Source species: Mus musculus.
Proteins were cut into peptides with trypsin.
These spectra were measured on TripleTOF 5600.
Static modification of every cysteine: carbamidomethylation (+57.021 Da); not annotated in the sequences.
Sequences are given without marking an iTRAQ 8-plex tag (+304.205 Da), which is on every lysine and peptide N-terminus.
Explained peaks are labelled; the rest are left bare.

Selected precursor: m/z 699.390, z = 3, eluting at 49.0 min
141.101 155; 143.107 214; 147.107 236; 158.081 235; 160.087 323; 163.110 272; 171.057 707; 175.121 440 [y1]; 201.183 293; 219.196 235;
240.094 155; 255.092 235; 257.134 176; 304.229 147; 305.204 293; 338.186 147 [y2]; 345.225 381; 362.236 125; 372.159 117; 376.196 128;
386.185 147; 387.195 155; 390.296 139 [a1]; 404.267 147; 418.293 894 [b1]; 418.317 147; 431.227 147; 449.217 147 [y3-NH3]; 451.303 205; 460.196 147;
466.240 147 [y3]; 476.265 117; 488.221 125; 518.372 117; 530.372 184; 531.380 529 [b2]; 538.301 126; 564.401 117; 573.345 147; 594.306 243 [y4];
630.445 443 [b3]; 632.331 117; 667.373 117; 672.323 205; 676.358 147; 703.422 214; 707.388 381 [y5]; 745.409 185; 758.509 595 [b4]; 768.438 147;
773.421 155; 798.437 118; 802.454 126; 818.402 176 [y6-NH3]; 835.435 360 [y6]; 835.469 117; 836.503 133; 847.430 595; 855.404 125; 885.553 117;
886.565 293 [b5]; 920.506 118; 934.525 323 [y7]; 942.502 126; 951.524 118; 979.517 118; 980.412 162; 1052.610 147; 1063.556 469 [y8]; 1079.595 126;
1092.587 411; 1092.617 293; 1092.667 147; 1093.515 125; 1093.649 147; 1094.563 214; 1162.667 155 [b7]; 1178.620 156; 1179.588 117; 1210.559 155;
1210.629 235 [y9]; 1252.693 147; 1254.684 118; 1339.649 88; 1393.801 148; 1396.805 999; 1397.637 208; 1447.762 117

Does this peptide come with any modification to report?
Nope.

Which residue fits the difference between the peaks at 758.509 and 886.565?
The residue matching the gap of 128.056 is glutamine (Q), residue mass 128.059.

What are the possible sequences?
ILVQQFEVQLQQYR
Confidence: 0.99